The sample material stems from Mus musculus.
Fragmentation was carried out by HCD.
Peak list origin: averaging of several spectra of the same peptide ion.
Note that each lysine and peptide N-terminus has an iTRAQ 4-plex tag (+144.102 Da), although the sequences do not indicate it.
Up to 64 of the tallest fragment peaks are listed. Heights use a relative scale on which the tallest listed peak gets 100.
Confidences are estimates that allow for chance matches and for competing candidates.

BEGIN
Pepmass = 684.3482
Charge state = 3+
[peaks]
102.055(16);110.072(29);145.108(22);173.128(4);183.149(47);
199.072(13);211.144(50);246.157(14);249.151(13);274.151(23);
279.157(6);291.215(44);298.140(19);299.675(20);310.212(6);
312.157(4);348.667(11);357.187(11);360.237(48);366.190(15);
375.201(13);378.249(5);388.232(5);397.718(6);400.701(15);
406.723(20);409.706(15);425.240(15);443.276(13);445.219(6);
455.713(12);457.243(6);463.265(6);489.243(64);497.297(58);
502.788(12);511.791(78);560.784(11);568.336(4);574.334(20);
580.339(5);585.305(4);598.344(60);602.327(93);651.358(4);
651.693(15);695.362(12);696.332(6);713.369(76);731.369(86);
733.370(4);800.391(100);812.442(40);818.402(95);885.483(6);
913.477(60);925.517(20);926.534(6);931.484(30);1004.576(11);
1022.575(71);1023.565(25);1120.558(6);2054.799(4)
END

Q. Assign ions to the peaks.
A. 102.06 -> immonium E | 110.07 -> immonium H | 145.11 -> whole tag | 183.15 -> internal-LP-CO | 211.14 -> internal-LP | 246.16 -> a1 | 249.15 -> y3-H3PO4^2+ | 274.15 -> b1 | 291.22 -> y1 | 298.14 -> y3^2+ | 299.68 -> y4-H3PO4^2+ | 310.21 -> internal-PLV | 348.67 -> y4^2+ | 357.19 -> b2-H2O | 360.24 -> y2-H3PO4 | 375.20 -> b2 | 406.72 -> y6-H3PO4^2+ | 425.24 -> internal-PLVD | 455.71 -> y6^2+ | 463.27 -> y7-H3PO4^2+ | 489.24 -> b3 | 497.30 -> y3-H3PO4 | 511.79 -> y8-H3PO4^2+ | 560.78 -> y8^2+ | 568.34 -> y9-H3PO4^2+ | 574.33 -> a4 | 585.31 -> b4-NH3 | 598.34 -> y4-H3PO4 | 602.33 -> b4 | 651.69 -> precursor-H3PO4^3+ | 713.37 -> b5-H2O | 731.37 -> b5 | 800.39 -> b6-H2O | 812.44 -> y6-H3PO4 | 818.40 -> b6 | 913.48 -> b7-H2O | 925.52 -> y7-H3PO4 | 926.53 -> y7-H3PO4 iso1 | 931.48 -> b7 | 1022.58 -> y8-H3PO4 | 1023.57 -> y8-H3PO4 iso1 | 1120.56 -> y8

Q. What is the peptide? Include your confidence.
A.
- ETNLESLPLVDTHS[Phospho]K (99%)

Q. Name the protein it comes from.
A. Vimentin (Vim, P20152), residues 425 to 439.

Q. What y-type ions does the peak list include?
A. y1, y3, y4, y6 and y8.

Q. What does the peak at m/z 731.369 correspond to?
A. What appears at m/z 731.369 is b5, namely the first 5 residues (ETNLE), charge 1+.